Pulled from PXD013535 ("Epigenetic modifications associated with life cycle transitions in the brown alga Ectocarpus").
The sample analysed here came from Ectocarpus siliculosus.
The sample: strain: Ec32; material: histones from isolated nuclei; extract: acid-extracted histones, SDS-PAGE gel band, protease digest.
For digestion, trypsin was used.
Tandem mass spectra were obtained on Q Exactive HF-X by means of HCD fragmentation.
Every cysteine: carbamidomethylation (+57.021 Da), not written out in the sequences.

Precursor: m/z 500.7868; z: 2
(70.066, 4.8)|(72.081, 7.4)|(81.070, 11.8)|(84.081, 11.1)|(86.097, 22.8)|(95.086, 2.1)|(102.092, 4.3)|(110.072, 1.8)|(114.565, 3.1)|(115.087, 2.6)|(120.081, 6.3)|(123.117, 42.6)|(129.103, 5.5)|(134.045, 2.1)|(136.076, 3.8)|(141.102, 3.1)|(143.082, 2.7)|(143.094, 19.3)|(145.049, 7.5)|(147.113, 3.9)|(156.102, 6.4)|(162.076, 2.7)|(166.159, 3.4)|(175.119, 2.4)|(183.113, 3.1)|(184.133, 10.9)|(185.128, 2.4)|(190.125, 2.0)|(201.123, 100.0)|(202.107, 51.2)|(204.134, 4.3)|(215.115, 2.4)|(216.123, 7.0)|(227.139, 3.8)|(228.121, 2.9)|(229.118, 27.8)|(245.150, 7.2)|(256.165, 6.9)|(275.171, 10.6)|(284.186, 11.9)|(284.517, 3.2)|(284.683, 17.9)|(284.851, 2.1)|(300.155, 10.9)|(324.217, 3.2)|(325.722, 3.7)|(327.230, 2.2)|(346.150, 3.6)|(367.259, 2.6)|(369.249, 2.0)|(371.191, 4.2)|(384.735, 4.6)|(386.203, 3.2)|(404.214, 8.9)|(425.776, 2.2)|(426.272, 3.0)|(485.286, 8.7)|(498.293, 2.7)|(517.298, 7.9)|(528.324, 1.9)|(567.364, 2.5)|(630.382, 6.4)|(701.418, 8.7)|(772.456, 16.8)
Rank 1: DIAALIEAGK - 99%
Mods: none | Calculated monoisotopic mass: 999.5601 Da | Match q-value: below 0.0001 | Protein's organism: Ectocarpus siliculosus | Precursor neutral mass: 999.559 Da
Annotated peaks: 147.113 [y1 +K], 204.134 [y2 +G], 275.171 [y3 +A], 404.214 [y4 +E], 517.298 [y5 +I], 630.382 [y6 +L], 701.418 [y7 +A], 772.456 [y8 +A], 229.118 [b2 +DI], 300.155 [b3 +A], 371.191 [b4 +A], 129.103 [y1-H2O], 386.203 [y4-H2O], 201.123 [a2], 115.087 [internal-AA-CO], 143.082 [internal-AA], 185.128 [internal-IA], 256.165 [internal-IAA], 369.249 [internal-IAAL], 84.081 [imm. K-NH3], 86.097 [imm. L/I]